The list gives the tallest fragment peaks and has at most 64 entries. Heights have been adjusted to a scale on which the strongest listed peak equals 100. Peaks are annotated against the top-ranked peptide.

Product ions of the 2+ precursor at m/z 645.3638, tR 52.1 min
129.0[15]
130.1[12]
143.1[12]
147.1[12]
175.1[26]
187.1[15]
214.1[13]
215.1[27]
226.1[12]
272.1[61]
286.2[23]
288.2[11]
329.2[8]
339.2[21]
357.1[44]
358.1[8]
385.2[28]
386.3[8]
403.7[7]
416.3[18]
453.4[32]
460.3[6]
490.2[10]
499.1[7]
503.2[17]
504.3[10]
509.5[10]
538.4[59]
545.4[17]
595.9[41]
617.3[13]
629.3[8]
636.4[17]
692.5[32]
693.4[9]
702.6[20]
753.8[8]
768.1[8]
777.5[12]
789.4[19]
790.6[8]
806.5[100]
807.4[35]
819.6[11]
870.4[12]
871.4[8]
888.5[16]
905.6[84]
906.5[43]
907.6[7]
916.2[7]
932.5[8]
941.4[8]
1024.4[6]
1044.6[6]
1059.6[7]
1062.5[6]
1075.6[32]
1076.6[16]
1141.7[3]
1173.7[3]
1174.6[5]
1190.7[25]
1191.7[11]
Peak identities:
mz,ion
175.1,y1
187.1,a2
215.1,b2
272.1,b3
288.2,y2
357.1,a4
385.2,b4
386.3,b4 isotope
403.7,y6^2+
416.3,y3
453.4,y7^2+
538.4,y9^2+
545.4,y4
595.9,y10^2+
636.4,parent-H2O^2+
692.5,y5
693.4,y5 isotope
789.4,y6-NH3
790.6,y6-NH3 isotope
806.5,y6
807.4,y6 isotope
888.5,y7-NH3
905.6,y7
906.5,y7 isotope
1075.6,y9
1076.6,y9 isotope
1173.7,y10-NH3
1190.7,y10
1191.7,y10 isotope
Leading candidate: VDGLVNFEKLR
How sure: 0.99
Modified residues: none; Chemical formula: C58H96N16O17; Monoisotopic mass: 1288.7139 Da; Bonds covered: 10 of 10; Observed mass: 1288.713 Da; Residues the ladder does not order: none

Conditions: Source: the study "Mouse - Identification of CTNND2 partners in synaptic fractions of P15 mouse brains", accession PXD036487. This one is from Mus musculus. The sample: strain: Swiss; material: brain synaptic membrane fraction; time: postnatal day 15. Digestion was done with trypsin. For these measurements the instrument was Orbitrap Fusion and fragmentation was done by HCD. MS2 resolution: low (0.5 m/z tolerance).